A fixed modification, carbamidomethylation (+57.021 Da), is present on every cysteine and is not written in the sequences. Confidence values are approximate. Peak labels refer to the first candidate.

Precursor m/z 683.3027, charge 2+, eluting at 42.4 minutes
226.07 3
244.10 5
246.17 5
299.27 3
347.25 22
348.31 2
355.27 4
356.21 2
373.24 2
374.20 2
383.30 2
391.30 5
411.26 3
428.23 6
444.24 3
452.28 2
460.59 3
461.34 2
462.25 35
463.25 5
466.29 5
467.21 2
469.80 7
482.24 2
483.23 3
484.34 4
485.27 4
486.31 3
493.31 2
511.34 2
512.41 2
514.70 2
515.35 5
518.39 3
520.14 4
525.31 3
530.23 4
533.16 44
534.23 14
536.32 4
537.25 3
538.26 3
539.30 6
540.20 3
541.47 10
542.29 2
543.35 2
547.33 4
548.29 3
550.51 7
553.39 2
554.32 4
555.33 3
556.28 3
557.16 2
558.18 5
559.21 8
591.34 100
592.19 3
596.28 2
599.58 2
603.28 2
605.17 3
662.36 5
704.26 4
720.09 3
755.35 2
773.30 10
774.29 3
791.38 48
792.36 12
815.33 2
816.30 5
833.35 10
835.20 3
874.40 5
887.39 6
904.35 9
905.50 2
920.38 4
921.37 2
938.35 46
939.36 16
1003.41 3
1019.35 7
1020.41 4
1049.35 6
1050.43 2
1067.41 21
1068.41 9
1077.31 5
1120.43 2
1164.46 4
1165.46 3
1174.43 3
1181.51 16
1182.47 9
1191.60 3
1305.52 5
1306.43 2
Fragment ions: {"591.34": "y10++", "791.38": "y7", "938.35": "y8", "533.16": "y5", "462.25": "y4", "347.25": "y3", "1067.41": "y9", "939.36": "y8 isotope", "1181.51": "y10", "792.36": "y7 isotope", "773.30": "y7-H2O", "833.35": "b7", "904.35": "b8", "1068.41": "y9 isotope", "1182.47": "y10 isotope", "1019.35": "b9", "428.23": "b4", "887.39": "b8-NH3", "816.30": "b7-NH3", "558.18": "b5-NH3", "662.36": "y6", "246.17": "y2", "463.25": "y4 isotope", "515.35": "y5-H2O", "920.38": "y8-H2O", "1164.46": "y10-NH3", "547.33": "a5", "704.26": "b6", "1020.41": "b9 isotope", "299.27": "b3", "444.24": "y4-H2O", "411.26": "b4-NH3", "1165.46": "y10-NH3 isotope", "1174.43": "b11-NH3", "1191.60": "b11", "905.50": "b8 isotope", "1120.43": "b10", "815.33": "b7-H2O"}
Possible sequences:
- ALNEM[Oxidation]EEADTAR, secure, 99%
Modified residues: oxidation on M5; Chemical formula: C53H88N16O24S; Error: +2.2 ppm; Taxon: Bdellovibrio bacteriovorus; Precursor neutral mass: 1364.591 Da

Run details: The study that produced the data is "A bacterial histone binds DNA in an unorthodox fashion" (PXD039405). Conditions of this sample: organism: Bdellovibrio bacteriovorus; material: cells; extract: sucrose gradient top fraction (soluble cytosolic proteins); method: LTQ Orbitrap Velos, CID, 120 min stepped gradient. The peptides result from digestion with trypsin. Which fragmentation method? CID. Fragment m/z values are accurate only to about 0.5.